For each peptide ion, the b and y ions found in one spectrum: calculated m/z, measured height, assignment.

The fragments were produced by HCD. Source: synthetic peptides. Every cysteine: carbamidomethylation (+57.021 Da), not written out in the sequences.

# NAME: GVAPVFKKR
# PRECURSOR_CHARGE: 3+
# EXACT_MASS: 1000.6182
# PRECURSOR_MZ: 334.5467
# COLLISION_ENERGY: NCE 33
                      MZ    RelativeIntensity [%]                      ion
                 578.377                      100                       y4
                 677.446                       56                       y5
                 387.753                       45                     y6²⁺
                 175.119                       37                       y1
                 431.309                       22                       y3
                 157.097                       15                       b2
                 774.498                       11                       y6
                 303.214                       10                       y2
                 423.271                        9                     y7²⁺
                 339.227                        8                     y5²⁺
                 289.692                        7                     y4²⁺
                 228.134                        1                       b3
END

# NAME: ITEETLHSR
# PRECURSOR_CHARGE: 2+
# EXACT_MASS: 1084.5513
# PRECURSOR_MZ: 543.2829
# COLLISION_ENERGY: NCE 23
                      MZ    RelativeIntensity [%]                      ion
                 486.741                      100                     y8²⁺
                 871.427                       59                       y7
                 436.217                       50                     y7²⁺
                 215.139                       39                       b2
                 613.342                       24                       y5
                 972.474                       24                       y8
                 399.210                       22                       y3
                 742.384                       22                       y6
                 262.151                       17                       y2
                 512.294                       13                       y4
                 473.224                        9                       b4
                 175.119                        6                       y1
                 824.415                        6                       b7
                 344.182                        5                       b3
                 371.696                        3                     y6²⁺
                 574.272                        3                       b5
                 911.447                        3                       b8
END

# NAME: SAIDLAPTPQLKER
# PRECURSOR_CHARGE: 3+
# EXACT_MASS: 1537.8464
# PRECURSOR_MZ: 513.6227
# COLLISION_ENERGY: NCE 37
                      MZ    RelativeIntensity [%]                      ion
                 385.730                      100                     y6²⁺
                 770.452                       90                       y6
                 968.552                       60                       y8
                 484.780                       32                     y8²⁺
                 159.076                       29                       b2
                 520.298                       22                     y9²⁺
                 545.341                       19                       y4
                 436.253                       15                     y7²⁺
                 871.500                       15                       y7
                 175.119                       12                       y1
                 387.187                       12                       b4
                 673.399                       11                       y5
                 432.257                       10                       y3
                1039.589                        7                       y9
                 272.160                        6                       b3
                 304.162                        5                       y2
                 337.203                        2                     y5²⁺
                 634.354                        2                    y11²⁺
                 500.271                        1                       b5
                 576.840                        1                    y10²⁺
                1152.674                        1                      y10
END

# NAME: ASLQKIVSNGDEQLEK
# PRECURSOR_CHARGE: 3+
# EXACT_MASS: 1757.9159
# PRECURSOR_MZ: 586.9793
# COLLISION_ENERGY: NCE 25
                      MZ    RelativeIntensity [%]                      ion
                 800.931                      100                    y14²⁺
                 744.389                       84                    y13²⁺
                 818.389                       58                       y7
                 680.359                       53                    y12²⁺
                1019.464                       51                       y9
                 641.398                       44                       b6
                 159.076                       38                       b2
                 844.447                       36                    y15²⁺
                 740.466                       31                       b7
                 932.432                       27                       y8
                 646.341                       22                       y5
                 761.368                       22                       y6
                 510.236                       18                     y9²⁺
                 466.720                       16                     y8²⁺
                 147.113                       15                       y1
                 827.499                       15                       b8
                 276.155                       13                       y2
                 389.239                       11                       y3
                 400.219                       11                       b4
                 528.314                       11                       b5
                 557.299                       11                    b11²⁺
                 370.737                        9                     b7²⁺
                 517.298                        9                       y4
                 559.770                        7                    y10²⁺
                1118.532                        7                      y10
                 321.203                        5                     b6²⁺
                 685.849                        5                    b13²⁺
                1231.616                        5                      y11
                 272.160                        4                       b3
                 409.698                        4                     y7²⁺
                 414.253                        4                     b8²⁺
END